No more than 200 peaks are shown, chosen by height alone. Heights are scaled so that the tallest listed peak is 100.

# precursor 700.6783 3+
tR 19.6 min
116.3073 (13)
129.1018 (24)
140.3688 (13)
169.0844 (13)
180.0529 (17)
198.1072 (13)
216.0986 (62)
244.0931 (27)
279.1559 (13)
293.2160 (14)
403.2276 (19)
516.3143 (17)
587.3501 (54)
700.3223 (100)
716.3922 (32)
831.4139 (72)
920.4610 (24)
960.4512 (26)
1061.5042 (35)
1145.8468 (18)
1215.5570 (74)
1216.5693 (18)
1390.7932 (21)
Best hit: NEQGTLKNPGTEN[Deamidated]EAIEVR, 0.90
Theoretical neutral mass: 2099.0131 Da
Intensity explained: 64%
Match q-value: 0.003
Precursor neutral mass: 2099.013 Da
Residues the ladder does not order: N1-E2, Q3-N8, P9-G10, E17-R19
Assigned peaks: 403.2276 y3 +EVR, 516.3143 y4 +I, 587.3501 y5 +A, 716.3922 y6 +E, 831.4139 y7 +N[Deamidated], 960.4512 y8 +E, 1061.5042 y9 +T, 1215.5570 y11 +PG, 244.0931 b2 +NE, 920.4610 y17-NH3(2+), 216.0986 a2, 1216.5693 y11 M+1

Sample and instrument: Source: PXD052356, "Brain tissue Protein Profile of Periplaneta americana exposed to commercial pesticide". This one is from Periplaneta americana. Sample conditions: material: brain tissue; treatment: commercial pesticide (Laxman Rekha). The proteins were cleaved with trypsin. Spectra were acquired by HCD fragmentation; the instrument was Q Exactive.